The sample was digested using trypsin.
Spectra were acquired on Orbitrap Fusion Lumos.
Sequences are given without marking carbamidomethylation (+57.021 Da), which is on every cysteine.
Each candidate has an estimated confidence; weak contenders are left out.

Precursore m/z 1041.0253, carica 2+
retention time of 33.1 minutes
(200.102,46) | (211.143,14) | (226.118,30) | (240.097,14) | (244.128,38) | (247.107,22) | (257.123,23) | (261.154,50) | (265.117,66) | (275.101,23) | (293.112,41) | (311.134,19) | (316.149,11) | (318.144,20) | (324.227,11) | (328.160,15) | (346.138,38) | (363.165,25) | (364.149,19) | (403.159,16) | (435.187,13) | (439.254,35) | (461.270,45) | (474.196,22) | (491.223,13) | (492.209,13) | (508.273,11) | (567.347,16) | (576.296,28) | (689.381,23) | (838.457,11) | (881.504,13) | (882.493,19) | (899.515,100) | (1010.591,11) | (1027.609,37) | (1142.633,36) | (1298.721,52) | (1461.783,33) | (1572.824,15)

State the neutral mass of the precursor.
It is 2080.036 Da, since (m/z − 1.00728) × 2 gives that value.

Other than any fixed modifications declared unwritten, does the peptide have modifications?
No, nothing to report.

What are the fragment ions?
y2 at 261.154 | y4 at 461.270 | y5 at 576.296 | y6 at 689.381 | y8 at 899.515 | y9 at 1027.609 | y10 at 1142.633 | y12 at 1298.721 | y13 at 1461.783 | b2 at 293.112 | b3 at 364.149 | b4 at 492.209 | y2-NH3 at 244.128 | y8-H2O at 881.504 | y8-NH3 at 882.493 | y9-NH3 at 1010.591 | y14-NH3 at 1572.824 | b2-H2O at 275.101 | b3-H2O at 346.138 | b4-H2O at 474.196 | a2 at 265.117 | int(AQ) at 200.102 | int(PL) at 211.143 | int(QQ) at 257.123 | int(LDS) at 316.149 | int(PLL) at 324.227 | int(AQQ) at 328.160 | int(YAQ) at 363.165 | int(YGVD) at 435.187 | int(PLLD) at 439.254 | int(YAQQ) at 491.223

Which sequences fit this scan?
EYAQQYGVDKPLLDSLNK - 99%

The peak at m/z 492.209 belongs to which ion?
Ion b4 is the peak at m/z 492.209: the first 4 residues (EYAQ), charge 1+.